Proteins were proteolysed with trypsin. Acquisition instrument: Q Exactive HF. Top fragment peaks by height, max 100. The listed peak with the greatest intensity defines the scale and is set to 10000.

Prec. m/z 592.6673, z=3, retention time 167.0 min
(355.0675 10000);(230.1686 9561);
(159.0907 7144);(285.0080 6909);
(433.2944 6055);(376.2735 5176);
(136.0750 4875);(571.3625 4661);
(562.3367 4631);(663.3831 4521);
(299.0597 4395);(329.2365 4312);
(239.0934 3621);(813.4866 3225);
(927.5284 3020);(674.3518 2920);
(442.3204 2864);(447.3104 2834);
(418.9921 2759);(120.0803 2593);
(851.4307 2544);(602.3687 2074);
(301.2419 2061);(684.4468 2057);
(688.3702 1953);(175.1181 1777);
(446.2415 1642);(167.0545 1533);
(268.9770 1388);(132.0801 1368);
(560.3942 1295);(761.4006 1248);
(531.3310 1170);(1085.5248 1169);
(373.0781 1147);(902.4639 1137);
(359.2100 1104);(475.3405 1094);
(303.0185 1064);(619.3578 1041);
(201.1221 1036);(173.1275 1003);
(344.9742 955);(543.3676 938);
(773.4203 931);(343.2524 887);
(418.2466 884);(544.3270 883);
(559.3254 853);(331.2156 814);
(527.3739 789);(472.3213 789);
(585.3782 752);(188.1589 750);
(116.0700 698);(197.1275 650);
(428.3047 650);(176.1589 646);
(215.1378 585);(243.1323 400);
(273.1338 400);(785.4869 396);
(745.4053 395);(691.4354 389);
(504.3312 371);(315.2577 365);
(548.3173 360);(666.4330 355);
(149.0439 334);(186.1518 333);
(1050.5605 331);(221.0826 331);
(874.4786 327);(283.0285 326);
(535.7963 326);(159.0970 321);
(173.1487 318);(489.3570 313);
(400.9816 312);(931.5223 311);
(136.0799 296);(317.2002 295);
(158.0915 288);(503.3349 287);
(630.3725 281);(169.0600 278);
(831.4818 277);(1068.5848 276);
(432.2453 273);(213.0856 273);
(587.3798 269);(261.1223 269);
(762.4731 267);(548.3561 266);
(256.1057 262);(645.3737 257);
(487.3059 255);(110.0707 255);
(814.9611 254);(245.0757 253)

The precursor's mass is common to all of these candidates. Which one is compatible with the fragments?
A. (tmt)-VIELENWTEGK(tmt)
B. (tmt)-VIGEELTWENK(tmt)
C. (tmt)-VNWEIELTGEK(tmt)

(tmt)-VIELENWTEGK(tmt), option A. b and y ions that find a matching peak: 10 for A, 4 for B and 4 for C.

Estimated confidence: 99%
Annotated peaks: 159.09 is imm. W, 230.17 is cleaved tag, 301.24 is a1, 329.24 is b1, 376.27 is y1, 433.29 is y2, 442.32 is b2, 543.37 is a3, 544.33 is y3-H2O, 562.34 is y3, 571.36 is b3, 645.37 is y4-H2O, 663.38 is y4, 666.43 is b4-H2O, 684.45 is b4, 785.49 is a5, 813.49 is b5, 927.53 is b6